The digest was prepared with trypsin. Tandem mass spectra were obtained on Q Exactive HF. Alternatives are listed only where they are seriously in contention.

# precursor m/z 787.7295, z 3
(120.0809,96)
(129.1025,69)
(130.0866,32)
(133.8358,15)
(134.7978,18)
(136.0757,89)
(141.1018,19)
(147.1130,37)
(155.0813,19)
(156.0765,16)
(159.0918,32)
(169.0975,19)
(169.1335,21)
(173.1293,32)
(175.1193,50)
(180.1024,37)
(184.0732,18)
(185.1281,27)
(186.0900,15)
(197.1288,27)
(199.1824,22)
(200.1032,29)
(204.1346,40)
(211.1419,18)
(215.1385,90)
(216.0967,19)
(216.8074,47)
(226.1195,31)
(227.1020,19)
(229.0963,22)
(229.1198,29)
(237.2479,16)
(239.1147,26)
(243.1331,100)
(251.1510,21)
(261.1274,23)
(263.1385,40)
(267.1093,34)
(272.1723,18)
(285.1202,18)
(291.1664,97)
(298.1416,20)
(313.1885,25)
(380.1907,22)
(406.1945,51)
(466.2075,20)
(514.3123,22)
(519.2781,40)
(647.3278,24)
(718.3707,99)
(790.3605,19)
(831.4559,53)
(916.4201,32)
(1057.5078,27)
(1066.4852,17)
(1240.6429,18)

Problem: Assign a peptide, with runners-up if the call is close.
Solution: LEMYLHEAQTNSLLAQLDSGK
Confidence: 0.99

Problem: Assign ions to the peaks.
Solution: {"147.1130": "y1", "204.1346": "y2", "291.1664": "y3", "406.1945": "y4", "519.2781": "y5", "647.3278": "y6", "718.3707": "y7", "831.4559": "y8", "243.1331": "b2", "916.4201": "b7", "129.1025": "y1-H2O", "130.0866": "y1-NH3", "215.1385": "a2", "185.1281": "int LA", "200.1032": "int AQ", "216.0967": "int TN", "229.1198": "int LD", "239.1147": "int HE-CO", "251.1510": "int LH", "267.1093": "int HE", "313.1885": "int LAQ", "380.1907": "int LHE", "466.2075": "int HEAQ", "136.0757": "imm(Y)"}

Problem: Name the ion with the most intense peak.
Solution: m/z 243.1331 represents b2, namely the first 2 residues (LE), charge 1+.